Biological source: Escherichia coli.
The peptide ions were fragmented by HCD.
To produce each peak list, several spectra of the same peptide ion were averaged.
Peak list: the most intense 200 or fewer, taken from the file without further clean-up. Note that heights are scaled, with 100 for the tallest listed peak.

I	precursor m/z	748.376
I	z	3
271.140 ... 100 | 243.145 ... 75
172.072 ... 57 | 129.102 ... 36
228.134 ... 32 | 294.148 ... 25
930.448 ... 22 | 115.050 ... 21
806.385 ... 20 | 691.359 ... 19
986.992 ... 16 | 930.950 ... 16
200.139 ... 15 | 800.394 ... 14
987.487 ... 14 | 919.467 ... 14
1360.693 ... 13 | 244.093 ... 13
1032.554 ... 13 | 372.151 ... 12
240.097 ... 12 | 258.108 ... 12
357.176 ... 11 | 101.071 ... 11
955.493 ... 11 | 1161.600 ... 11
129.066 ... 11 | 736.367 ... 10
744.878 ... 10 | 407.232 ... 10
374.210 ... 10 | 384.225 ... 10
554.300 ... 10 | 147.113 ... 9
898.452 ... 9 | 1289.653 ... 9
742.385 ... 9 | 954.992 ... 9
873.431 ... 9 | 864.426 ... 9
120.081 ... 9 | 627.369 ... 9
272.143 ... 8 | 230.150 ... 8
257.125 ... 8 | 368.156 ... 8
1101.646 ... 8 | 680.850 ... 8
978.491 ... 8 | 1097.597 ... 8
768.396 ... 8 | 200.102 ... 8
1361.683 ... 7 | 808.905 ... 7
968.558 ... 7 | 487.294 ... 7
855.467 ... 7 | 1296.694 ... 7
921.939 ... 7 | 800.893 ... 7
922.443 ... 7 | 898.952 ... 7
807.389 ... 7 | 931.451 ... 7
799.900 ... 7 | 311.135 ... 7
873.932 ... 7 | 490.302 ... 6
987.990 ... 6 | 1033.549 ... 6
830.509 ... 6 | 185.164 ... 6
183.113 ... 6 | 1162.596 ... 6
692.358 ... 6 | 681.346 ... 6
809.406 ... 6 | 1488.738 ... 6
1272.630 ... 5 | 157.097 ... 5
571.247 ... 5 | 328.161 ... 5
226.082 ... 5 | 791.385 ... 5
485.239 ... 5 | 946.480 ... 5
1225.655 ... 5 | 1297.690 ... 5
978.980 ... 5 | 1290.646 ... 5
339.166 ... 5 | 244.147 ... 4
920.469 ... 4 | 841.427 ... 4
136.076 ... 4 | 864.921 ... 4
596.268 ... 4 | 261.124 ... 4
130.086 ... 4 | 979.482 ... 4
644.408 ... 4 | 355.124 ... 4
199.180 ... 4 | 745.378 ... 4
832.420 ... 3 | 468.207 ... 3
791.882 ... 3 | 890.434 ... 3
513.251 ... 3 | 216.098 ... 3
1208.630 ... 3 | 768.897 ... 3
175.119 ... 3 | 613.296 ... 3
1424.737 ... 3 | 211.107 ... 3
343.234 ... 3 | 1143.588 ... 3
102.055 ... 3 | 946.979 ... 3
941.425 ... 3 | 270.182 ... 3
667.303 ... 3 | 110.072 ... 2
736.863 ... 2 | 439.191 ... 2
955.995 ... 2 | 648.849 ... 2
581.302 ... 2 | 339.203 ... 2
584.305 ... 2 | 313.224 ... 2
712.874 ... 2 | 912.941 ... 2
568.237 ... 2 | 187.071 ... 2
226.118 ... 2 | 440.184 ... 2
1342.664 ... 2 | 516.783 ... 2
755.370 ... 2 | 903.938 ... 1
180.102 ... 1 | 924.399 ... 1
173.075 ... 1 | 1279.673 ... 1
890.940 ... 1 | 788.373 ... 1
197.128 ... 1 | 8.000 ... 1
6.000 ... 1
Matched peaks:
imm Q	101.071
imm E	102.055
imm H	110.072
b1	115.050
imm F	120.081
y1-H2O	129.102
y1-NH3	130.086
y1	147.113
int(GV)	157.097
b2	172.072
b2 M+1	173.075
int(QA)	200.102
int(LN-CO)	200.139
int(NE-CO)	216.098
int(NE-H2O)	226.082
int(LN)	228.134
y2-CH4SO	230.150
int(EQ-H2O)	240.097
a3	243.145
int(NE)	244.093
a3 M+1	244.147
int(QQ)	257.125
int(EQ)	258.108
int(IM[Oxidation])	261.124
int(GVL)	270.182
b3	271.140
b3 M+1	272.143
y2	294.148
int(QQA)	328.161
int(LNE-H2O)	339.166
y3-CH4SO	343.234
int(LNE)	357.176
int(NEQ)	372.151
b4	384.225
y3	407.232
int(LNEQ)	485.239
y4-CH4SO	490.302
int(IDHF)	513.251
y8++	516.783
y4	554.300
y9++	581.302
y5-CH4SO	627.369
y11-CH4SO++	648.849
y11++	680.850
y11++ M+1	681.346
y5	691.359
y5 M+1	692.358
y12-CH4SO++	712.874
y12-NH3++	736.367
y12-NH3++ M+1	736.863
y6-CH4SO	742.385
y12++	744.878
y12++ M+1	745.378
b7	755.370
y6-H2O	788.373
y13-H2O++	799.900
y13-NH3++	800.394
y13-NH3++ M+1	800.893
y6	806.385
y6 M+1	807.389
y13++	808.905
y13++ M+1	809.406
y14-CH4SO++	841.427
y7-CH4SO	855.467
y14-H2O++	864.426
y14-H2O++ M+1	864.921
y14++	873.431
y14++ M+1	873.932
y15-CH4SO++	898.452
y15-CH4SO++ M+1	898.952
y7	919.467
y7 M+1	920.469
y15-NH3++	921.939
y15-NH3++ M+1	922.443
y15++	930.448
y15++ M+1	930.950
y15++ M+2	931.451
y16-CH4SO++	954.992
y16-CH4SO++ M+1	955.493
y16-CH4SO++ M+2	955.995
y8-CH4SO	968.558
y16++	986.992
y16++ M+1	987.487
y16++ M+2	987.990
y8	1032.554
y8 M+1	1033.549
y9-CH4SO	1097.597
y9-H2O	1143.588
y9	1161.600
y9 M+1	1162.596
y10-CH4SO	1225.655
y10-NH3	1272.630
y10	1289.653
y10 M+1	1290.646
y11-CH4SO	1296.694
y11-CH4SO M+1	1297.690
y11	1360.693
y11 M+1	1361.683
y12-CH4SO	1424.737
y12	1488.738
Best match: [Carbamyl]-AGVLNEQQAQELIDHFIM[Oxidation]K [high, 99%]
Molecular formula: C97H155N27O32S
Species: Escherichia coli
Order not fixed by the main ion series: none